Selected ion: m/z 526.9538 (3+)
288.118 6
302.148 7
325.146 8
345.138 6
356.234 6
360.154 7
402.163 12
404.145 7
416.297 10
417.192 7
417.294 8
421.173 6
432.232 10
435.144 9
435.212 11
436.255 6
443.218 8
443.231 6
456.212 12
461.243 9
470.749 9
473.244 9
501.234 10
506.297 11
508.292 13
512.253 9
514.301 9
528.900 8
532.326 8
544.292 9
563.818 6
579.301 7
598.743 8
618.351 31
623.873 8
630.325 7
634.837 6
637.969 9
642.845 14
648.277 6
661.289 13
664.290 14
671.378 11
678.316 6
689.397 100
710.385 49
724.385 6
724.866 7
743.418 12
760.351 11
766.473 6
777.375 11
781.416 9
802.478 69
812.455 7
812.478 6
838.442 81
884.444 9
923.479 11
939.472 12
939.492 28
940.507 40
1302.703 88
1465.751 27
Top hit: LYGTENVIASDIRK
Confidence: firm, 99%
Formula: C69H115N19O23
Precursor mass error: -1.1 ppm
Bond coverage: 8 of 13
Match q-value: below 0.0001
Measured neutral mass: 1577.840 Da
Peaks accounted for:
ion	m/z
y3	416.297
y5	618.351
y6	689.397
y7	802.478
y9++	508.292
y12	1302.703
y13	1465.751
b6	678.316
b7	777.375
y4-NH3	514.301
y6-H2O	671.378
y10-H2O++	563.818
y12-H2O++	642.845
y13-H2O++	724.385
y13-NH3++	724.866
b6-NH3	661.289
b7-NH3	760.351
internal GTE	288.118
internal TEN	345.138
internal GTEN	402.163
Probably co-isolated: ITGAGFPVYK/2 at m/z 526.79, with y4 506.297, y6 710.385, y8 838.442, y9 939.492

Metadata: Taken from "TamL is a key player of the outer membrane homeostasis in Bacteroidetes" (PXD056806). The sample was obtained from Flavobacterium johnsoniae. Conditions of this sample: medium: CYE medium. Digestion enzyme: trypsin. Spectra were acquired on timsTOF Pro.